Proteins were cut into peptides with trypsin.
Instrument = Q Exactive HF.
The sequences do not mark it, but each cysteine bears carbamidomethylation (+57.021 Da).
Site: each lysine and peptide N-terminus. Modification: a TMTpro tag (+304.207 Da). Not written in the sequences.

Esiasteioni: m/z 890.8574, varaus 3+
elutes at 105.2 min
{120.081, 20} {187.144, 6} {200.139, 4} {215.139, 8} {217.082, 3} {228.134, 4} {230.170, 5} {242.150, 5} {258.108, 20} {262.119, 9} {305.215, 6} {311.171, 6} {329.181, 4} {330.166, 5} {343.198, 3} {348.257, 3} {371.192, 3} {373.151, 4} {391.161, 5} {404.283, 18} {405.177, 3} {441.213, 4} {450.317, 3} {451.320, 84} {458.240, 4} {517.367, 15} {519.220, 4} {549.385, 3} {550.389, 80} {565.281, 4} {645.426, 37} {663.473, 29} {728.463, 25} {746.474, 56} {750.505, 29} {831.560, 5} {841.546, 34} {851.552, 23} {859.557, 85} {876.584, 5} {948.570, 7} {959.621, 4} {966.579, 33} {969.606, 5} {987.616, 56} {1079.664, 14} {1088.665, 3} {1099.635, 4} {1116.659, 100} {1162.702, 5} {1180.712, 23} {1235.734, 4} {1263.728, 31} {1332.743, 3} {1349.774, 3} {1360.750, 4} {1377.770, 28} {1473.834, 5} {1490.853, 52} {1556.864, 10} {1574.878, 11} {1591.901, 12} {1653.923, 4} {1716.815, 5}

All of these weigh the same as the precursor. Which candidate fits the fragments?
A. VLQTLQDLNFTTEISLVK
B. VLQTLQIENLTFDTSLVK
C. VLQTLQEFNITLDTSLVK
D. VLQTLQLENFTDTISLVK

The answer is C, VLQTLQEFNITLDTSLVK. b and y ions matched to peaks: 10 for A, 12 for B, 19 for C and 14 for D.

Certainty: secure, 99%
Fragment annotation: y(1) at 451.320, y(2) at 550.389, y(3) at 663.473, y(4) at 750.505, y(5) at 851.552, y(6) at 966.579, y(7) at 1079.664, y(8) at 1180.712, b(1) at 404.283, b(2) at 517.367, b(3) at 645.426, b(4) at 746.474, b(5) at 859.557, b(6) at 987.616, b(7) at 1116.659, b(8) at 1263.728, b(9) at 1377.770, b(10) at 1490.853, b(11) at 1591.901, y(6)-H2O at 948.570, y(8)-H2O at 1162.702, b(4)-H2O at 728.463, b(5)-H2O at 841.546, b(6)-H2O at 969.606, b(7)-NH3 at 1099.635, b(9)-NH3 at 1360.750, b(10)-NH3 at 1473.834, b(11)-NH3 at 1574.878, a(5) at 831.560, a(6) at 959.621, a(7) at 1088.665, a(8) at 1235.734, a(9) at 1349.774, TL-CO internal at 187.144, NI-CO internal at 200.139, TL internal at 215.139, DT internal at 217.082, NI internal at 228.134, LQ internal at 242.150, QE internal at 258.108, FN internal at 262.119, NIT-H2O internal at 311.171, NIT internal at 329.181, TLD internal at 330.166, LQT internal at 343.198, LQE internal at 371.192, EFN-H2O internal at 373.151, EFN internal at 391.161, QEF internal at 405.177, QEFN internal at 519.220, imm(F) at 120.081, tag ion at 305.215